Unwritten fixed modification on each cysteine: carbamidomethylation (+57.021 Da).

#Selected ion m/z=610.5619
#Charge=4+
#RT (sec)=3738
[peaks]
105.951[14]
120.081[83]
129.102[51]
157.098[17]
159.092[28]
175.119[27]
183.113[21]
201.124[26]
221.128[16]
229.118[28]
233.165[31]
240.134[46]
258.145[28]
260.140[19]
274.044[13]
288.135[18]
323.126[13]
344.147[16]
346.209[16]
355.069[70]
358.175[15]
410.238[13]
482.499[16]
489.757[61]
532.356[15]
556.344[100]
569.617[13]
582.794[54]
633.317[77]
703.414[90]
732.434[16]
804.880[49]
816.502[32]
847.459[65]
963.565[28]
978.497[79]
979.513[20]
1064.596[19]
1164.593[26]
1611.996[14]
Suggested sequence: EVFIQTLDDLTWMDAETKKR (probable, 90%)
Modified residues: none
Molecular formula: C108H171N27O35S
Theoretical neutral mass: 2438.2152 Da
Error: +1.4 ppm
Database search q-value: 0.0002
Protein match: Neprilysin (MME, P08473)
Position in protein: 449-468
Peak assignments: 175.119 y1+, 532.356 y4+, 732.434 y6+, 847.459 y7+, 978.497 y8+, 489.757 y8++, 582.794 y9++, 633.317 y10++, 804.880 y13++, 229.118 b2+, 358.175 b3-H2O+, 201.124 a2+, 260.140 int(TW-CO), 288.135 int(TW), 344.147 int(LDD), 120.081 immonium F, 159.092 immonium W

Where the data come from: The sample analysed here came from Homo sapiens. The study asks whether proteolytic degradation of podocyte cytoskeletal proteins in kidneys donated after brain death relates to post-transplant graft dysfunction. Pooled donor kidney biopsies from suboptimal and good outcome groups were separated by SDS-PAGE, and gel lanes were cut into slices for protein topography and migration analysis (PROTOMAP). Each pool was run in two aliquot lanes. Sample conditions: run type: fraction series; material: kidney cortex biopsy, pooled; fraction: gel slice 08. Protein digestion was performed with trypsin. The mass spectrometer used for acquisition was Q Exactive HF.